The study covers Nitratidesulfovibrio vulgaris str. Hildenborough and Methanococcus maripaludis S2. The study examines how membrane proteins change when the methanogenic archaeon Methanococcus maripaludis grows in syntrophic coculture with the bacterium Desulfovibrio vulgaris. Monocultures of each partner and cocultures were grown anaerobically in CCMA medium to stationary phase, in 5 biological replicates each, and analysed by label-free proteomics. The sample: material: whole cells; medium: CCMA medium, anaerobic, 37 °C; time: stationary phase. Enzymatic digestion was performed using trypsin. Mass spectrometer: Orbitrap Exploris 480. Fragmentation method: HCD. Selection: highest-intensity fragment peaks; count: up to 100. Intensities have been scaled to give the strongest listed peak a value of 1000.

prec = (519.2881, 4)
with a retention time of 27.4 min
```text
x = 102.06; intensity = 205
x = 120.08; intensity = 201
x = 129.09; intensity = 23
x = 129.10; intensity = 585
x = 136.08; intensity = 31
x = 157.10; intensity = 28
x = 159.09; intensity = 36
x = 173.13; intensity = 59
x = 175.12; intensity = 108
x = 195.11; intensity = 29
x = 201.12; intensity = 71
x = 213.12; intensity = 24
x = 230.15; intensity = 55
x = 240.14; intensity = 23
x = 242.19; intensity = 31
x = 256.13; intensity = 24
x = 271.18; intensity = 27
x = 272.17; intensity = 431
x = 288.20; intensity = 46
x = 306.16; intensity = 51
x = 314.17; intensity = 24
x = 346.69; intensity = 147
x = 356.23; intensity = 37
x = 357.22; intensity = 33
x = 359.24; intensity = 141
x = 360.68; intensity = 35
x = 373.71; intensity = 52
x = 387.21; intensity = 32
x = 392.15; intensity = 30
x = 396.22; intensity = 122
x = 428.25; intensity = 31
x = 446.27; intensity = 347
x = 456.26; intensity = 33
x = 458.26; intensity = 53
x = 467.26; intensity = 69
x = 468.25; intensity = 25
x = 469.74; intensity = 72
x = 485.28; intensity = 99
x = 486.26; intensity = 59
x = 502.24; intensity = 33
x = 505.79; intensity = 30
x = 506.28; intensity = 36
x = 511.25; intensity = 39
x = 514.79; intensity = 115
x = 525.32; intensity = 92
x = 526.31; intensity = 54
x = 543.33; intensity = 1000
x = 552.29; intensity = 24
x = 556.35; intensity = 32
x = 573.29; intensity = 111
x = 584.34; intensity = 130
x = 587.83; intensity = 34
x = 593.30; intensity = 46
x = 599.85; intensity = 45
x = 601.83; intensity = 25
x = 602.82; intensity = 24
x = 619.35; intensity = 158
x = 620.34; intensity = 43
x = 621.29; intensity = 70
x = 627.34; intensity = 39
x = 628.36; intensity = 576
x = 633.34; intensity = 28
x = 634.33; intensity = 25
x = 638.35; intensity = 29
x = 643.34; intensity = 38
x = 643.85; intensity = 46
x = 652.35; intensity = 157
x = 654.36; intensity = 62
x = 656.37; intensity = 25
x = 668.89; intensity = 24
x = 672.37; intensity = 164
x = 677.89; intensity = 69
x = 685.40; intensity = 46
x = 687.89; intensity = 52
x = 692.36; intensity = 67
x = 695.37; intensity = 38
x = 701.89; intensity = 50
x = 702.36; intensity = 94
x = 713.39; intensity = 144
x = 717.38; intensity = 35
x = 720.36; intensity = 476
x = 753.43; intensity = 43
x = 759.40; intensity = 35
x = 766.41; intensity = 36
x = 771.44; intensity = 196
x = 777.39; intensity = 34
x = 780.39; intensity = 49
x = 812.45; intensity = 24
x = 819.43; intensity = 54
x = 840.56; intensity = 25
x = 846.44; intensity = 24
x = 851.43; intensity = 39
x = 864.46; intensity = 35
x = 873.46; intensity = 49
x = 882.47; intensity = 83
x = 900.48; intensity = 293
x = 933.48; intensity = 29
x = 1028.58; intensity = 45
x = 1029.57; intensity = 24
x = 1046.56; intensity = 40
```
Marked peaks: Imm-E 102.06; Imm-F 120.08; internal VG-CO 129.10; internal VG 157.10; a2 173.13; y1 175.12; b2 201.12; internal TK 230.15; internal LK 242.19; internal PSA 256.13; y2-NH3 271.18; y5²⁺ 272.17; y2 288.20; internal GGLK 356.23; y3 359.24; b6²⁺ 360.68; internal EDF 392.15; internal GLKE 428.25; y4 446.27; b4 458.26; internal KEVE 486.26; y9-H2O²⁺ 505.79; y9-NH3²⁺ 506.28; y9²⁺ 514.79; y5-H2O 525.32; y5 543.33; b5 573.29; b11²⁺ 587.83; y11²⁺ 599.85; y12-H2O²⁺ 619.35; y12²⁺ 628.36; b12-H2O²⁺ 643.34; b12-H2O²⁺ M+1 643.85; b12²⁺ 652.35; y6-H2O 654.36; y13-H2O²⁺ 668.89; y6 672.37; y13²⁺ 677.89; a6 692.36; b13²⁺ 701.89; b6 720.36; y7-H2O 753.43; b14²⁺ 766.41; y7 771.44; b7 819.43; y16-H2O²⁺ 864.46; y16²⁺ 873.46; y8-H2O 882.47; y8 900.48; b9 933.48; y9 1028.58; b10 1046.56
Putative peptide: VTKEDFVGGLKEVEPSALR
Certainty: 0.99
Mods: none
Monoisotopic mass: 2073.1106 Da
Precursor error: +6.1 ppm
Explained intensity: 75%
Cleavages seen: 17 of 18
Protein match: CDC48 cell division cycle protein family member (MMP0176, Q6M0U2)
Location: 477-495
Protein's organism: Methanococcus maripaludis
Measured neutral mass: 2073.123 Da